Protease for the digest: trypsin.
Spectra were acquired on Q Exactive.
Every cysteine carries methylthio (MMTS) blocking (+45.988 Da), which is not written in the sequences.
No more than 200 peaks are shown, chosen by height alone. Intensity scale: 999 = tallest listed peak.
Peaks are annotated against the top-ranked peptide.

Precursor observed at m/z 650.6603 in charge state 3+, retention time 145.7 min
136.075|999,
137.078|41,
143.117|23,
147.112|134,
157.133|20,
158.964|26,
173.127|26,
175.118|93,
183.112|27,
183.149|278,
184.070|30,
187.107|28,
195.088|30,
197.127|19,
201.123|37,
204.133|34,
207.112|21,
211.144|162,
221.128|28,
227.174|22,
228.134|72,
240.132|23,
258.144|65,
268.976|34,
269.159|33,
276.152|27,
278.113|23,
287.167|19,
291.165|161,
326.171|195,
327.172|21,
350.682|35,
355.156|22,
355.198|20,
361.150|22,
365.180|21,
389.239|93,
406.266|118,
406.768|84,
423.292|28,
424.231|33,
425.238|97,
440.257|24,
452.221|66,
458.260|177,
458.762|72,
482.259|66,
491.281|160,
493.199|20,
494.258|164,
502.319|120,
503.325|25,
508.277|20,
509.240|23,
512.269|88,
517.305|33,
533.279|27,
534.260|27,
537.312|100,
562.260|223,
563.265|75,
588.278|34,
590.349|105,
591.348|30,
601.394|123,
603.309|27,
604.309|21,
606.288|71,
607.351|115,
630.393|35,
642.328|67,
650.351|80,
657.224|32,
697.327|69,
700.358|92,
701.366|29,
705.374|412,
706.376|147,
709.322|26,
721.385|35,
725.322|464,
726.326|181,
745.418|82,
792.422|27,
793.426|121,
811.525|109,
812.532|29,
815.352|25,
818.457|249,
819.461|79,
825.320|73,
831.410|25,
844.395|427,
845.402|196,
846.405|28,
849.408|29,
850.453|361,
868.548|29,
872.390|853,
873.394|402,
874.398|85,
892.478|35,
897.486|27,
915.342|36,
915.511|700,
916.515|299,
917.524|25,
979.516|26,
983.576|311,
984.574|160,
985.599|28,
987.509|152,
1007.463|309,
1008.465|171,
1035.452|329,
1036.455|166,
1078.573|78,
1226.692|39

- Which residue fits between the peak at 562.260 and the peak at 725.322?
  Observed difference: 163.062. Matching residue: tyrosine (Y). Residue mass: 163.063.

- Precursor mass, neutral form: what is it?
  Using (m/z − 1.00728) × 3, the mass is 1948.959 Da.

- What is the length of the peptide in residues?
  It has 16 residues.

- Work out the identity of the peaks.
  147.112 = y1 +K, 204.133 = y2 +G, 291.165 = y3 +S, 491.281 = y5 +SI, 590.349 = y6 +V, 705.374 = y7 +D, 818.457 = y8 +L, 915.511 = y9 +P, 458.260 = y9^2, 1078.573 = y10 +Y, 562.260 = b4, 725.322 = b5 +Y, 872.390 = b6 +F, 1035.452 = b7 +Y, 187.107 = y2-NH3, 287.167 = y6-NH3^2, 697.327 = a5, 844.395 = a6, 1007.463 = a7, 173.127 = int SI-CO, 183.112 = int SI-H2O, 183.149 = int PL-CO, 201.123 = int SI, 211.144 = int PL, 240.132 = int ISG-H2O, 258.144 = int ISG, 326.171 = int PLD, 425.238 = int PLDV, 512.269 = int PLDVS, 136.075 = Imm-Y, 137.078 = Imm-Y+i, 327.172 = int PLD+i, 458.762 = y9^2+i, 563.265 = b4+i, 591.348 = y6+i, 706.376 = y7+i, 726.326 = b5+i, 819.461 = y8+i, 845.402 = a6+i, 846.405 = a6+2i, 873.394 = b6+i, 874.398 = b6+2i, 916.515 = y9+i, 917.524 = y9+2i, 1008.465 = a7+i, 1036.455 = b7+i

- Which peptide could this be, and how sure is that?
  - REFEYFYPLDVSISGK (firm)